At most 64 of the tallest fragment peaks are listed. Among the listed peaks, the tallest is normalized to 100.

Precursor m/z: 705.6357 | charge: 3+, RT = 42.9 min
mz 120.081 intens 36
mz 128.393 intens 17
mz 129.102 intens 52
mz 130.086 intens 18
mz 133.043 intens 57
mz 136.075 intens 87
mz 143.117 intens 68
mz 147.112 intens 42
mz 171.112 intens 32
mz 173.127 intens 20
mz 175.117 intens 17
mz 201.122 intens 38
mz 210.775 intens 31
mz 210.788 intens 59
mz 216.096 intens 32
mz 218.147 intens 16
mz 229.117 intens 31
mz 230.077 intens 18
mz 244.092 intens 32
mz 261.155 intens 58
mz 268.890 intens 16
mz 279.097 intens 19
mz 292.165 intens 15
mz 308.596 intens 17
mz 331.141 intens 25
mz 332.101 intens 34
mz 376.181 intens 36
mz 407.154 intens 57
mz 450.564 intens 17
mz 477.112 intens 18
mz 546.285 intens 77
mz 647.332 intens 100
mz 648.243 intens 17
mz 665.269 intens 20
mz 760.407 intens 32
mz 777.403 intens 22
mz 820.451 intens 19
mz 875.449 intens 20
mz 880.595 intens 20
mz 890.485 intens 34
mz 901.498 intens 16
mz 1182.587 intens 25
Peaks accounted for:
mz,ion
129.102,y1-H2O
130.086,y1-NH3
133.043,immonium C(cam)
136.075,immonium Y
143.117,a2
147.112,y1
171.112,b2
201.122,DL-CO internal
229.117,DL internal
230.077,ND internal
261.155,y2
279.097,YD internal
331.141,b3
332.101,C(+57.02)GN internal
376.181,y3
546.285,y5
647.332,y6
648.243,b6-NH3
665.269,b6
875.449,y8
Ranking:
1. GLC(+57.02)GNYDGDSSNDLTGLDNK	99%
Elemental formula: C84H131N25O37S; Calculated mass: 2113.8858 Da; Precursor mass error: -0.3 ppm; Share of listed intensity explained: 60%; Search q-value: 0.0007; Neutral mass: 2113.885 Da

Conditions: Sample organism: Actinia fragacea. Experimental condition: extract: SDT buffer protein extract, trypsin digest. Digest: trypsin. Recorded on Q Exactive HF.